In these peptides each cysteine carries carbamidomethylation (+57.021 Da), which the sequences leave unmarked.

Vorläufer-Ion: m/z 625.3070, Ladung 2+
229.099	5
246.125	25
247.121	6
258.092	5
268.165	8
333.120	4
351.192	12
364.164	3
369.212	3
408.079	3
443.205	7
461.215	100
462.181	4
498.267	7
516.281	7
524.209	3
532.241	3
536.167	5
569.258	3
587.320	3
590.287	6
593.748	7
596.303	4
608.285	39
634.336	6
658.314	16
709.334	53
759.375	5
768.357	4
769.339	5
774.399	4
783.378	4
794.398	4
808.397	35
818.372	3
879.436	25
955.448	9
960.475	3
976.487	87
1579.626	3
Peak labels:
364.164	y3 +CGK
461.215	y4 +P
608.285	y5 +F
709.334	y6 +T
808.397	y7 +V
879.436	y8 +A
976.487	y9 +P
443.205	y4-H2O
246.125	a2
268.165	internal PAV
369.212	internal PAVT
462.181	internal FPCG
516.281	internal PAVTF
Sequences that fit:
1. CIPAVTFPCGK [0.99]
PTMs: only the fixed ones | Calculated monoisotopic mass: 1248.5995 Da | Error: -0.0 ppm | Matched intensity: 73% | Backbone bonds with an ion: 7 of 10 | Observed mass: 1248.599 Da | Residues the ladder does not order: C1-I2, C9-K11

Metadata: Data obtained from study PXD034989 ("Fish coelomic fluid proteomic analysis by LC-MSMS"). The proteins underwent trypsin digestion. MS used: timsTOF Pro.